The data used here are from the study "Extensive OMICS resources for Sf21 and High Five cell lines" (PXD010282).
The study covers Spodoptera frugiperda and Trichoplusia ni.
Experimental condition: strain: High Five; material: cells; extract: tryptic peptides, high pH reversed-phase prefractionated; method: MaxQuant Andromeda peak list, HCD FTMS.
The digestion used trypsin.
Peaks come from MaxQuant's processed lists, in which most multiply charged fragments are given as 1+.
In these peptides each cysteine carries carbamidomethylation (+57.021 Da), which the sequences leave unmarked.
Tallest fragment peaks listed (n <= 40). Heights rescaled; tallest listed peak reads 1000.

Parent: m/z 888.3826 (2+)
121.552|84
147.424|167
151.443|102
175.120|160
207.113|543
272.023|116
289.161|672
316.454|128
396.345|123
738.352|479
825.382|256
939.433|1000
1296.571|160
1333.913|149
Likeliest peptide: SFGSTNNENSSNTFGGR (high, 90%)
Formula: C71H106N24O30; Monoisotopic mass: 1774.7507 Da; Bonds covered: 6 of 16; Protein: Probable serine/threonine-protein kinase DDB_G0282963 isoform X7 (LOC113493021, A0A7E5VEB3); Organism: Trichoplusia ni; Precursor neutral mass: 1774.751 Da; Order not shown by the fragments: S1-T5, N6-E8, S11-F14
Fragment ions:
* 175.120 = y1
* 207.113 = a2
* 289.161 = y3
* 738.352 = y7
* 825.382 = y8
* 939.433 = y9
* 1296.571 = y12